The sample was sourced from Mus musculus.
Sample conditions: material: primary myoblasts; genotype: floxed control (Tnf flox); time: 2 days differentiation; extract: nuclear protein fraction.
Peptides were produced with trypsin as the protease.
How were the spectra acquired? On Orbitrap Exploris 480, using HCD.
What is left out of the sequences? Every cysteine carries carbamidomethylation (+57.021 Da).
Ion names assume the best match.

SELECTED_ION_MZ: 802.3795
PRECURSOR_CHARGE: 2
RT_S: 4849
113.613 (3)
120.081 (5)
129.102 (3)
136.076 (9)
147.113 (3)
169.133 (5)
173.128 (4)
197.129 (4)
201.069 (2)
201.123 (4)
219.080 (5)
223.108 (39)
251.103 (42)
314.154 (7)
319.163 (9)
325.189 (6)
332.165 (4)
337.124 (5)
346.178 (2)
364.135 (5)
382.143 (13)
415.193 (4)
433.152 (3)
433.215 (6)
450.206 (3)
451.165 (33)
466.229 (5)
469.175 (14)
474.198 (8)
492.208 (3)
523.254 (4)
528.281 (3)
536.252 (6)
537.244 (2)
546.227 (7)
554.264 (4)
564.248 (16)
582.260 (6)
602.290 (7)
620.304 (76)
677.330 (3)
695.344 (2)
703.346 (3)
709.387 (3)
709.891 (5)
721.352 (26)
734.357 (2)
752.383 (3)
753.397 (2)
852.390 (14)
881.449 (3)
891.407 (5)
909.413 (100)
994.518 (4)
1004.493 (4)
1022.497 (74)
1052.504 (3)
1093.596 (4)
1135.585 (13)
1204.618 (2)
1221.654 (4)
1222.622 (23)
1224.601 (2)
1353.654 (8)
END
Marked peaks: {"120.081": "imm(F)", "129.102": "y(1)-18", "136.076": "imm(Y)", "147.113": "y(1)", "173.128": "int SI-28", "201.069": "int MS-18", "201.123": "int SI", "219.080": "int MS", "223.108": "a(2)", "251.103": "b(2)", "314.154": "int MSI-18", "319.163": "y(3)", "332.165": "int MSI", "364.135": "b(3)-18", "382.143": "b(3)", "451.165": "b(4)-18", "466.229": "y(4)", "469.175": "b(4)", "474.198": "int PGFGD", "523.254": "y(5)", "554.264": "a(5)", "564.248": "b(5)-18", "582.260": "b(5)", "602.290": "y(6)-18", "620.304": "y(6)", "677.330": "y(13)^2+", "695.344": "b(6)", "703.346": "y(7)-18", "721.352": "y(7)", "734.357": "b(7)-18", "852.390": "y(8)", "891.407": "y(9)-18", "909.413": "y(9)", "1004.493": "y(10)-18", "1022.497": "y(10)", "1135.585": "y(11)", "1222.622": "y(12)", "1353.654": "y(13)"}
Candidate: SYMSILGMTPGFGDK - high
Mods: none
Elemental formula: C71H110N16O22S2
Theoretical neutral mass: 1602.7422 Da
Mass error: +1.4 ppm
Bond coverage: 12 of 14
Source protein: Glutamate dehydrogenase 1, mitochondrial (Glud1, P26443)
Species: Mus musculus
Measured neutral mass: 1602.744 Da
Peptide ends: one end was not made by the enzyme